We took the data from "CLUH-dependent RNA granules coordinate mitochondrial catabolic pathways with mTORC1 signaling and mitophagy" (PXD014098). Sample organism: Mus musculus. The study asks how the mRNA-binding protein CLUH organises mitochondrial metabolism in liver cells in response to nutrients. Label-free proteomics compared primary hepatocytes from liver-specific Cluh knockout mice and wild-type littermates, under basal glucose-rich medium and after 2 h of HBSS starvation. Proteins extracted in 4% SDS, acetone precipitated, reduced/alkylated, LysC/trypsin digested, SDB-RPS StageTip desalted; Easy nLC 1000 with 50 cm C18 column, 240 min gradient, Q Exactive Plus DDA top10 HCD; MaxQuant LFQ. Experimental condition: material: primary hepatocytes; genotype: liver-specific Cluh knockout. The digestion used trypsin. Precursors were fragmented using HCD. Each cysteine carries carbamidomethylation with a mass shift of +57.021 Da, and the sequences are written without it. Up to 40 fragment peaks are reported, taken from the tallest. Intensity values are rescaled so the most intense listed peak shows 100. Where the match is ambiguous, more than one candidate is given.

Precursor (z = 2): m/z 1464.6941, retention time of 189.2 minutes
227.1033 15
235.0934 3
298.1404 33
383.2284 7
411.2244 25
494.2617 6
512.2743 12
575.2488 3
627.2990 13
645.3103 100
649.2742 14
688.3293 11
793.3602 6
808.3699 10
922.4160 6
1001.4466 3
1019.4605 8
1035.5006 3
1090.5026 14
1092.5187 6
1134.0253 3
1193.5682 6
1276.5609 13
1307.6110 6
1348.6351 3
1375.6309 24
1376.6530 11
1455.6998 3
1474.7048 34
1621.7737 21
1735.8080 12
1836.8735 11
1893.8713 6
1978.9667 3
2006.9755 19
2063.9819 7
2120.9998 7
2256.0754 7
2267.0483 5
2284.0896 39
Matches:
1. GYSFGHPSSVAGEVVFNTGLGGYPEALTD (0.99)
PTMs: none
Chemical formula: C132H190N32O44
Theoretical neutral mass: 2927.3614 Da
Error: +4.2 ppm
Matched intensity: 93%
Bonds covered: 15 of 28
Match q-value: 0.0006
Residues whose order the peaks leave open: G1-H6, P7-V10, G12-E13, P24-L27, T28-D29
Ion assignments: 645.3103 = y6, 2284.0896 = b23, 1474.7048 = b15, 298.1404 = int. PEA, 411.2244 = int. PEAL, 1375.6309 = b14, 1621.7737 = b16, 2006.9755 = b20, 227.1033 = int. PE, 649.2742 = b6, 1090.5026 = b11, 627.2990 = y6-H2O, 1276.5609 = b13, 512.2743 = int. PEALT, 1735.8080 = b17, 1836.8735 = b18, 688.3293 = b14++, 808.3699 = y7, 1019.4605 = b10, 2120.9998 = b22, 2256.0754 = a23, 2063.9819 = b21, 922.4160 = y9, 1193.5682 = y12, 1893.8713 = b19, 1092.5187 = y11, 1307.6110 = y13, 2267.0483 = b23-NH3, 1455.6998 = p-H2O++, 1978.9667 = a20, 235.0934 = y2, 1035.5006 = y10, 1001.4466 = b10-H2O, 1134.0253 = b23-NH3++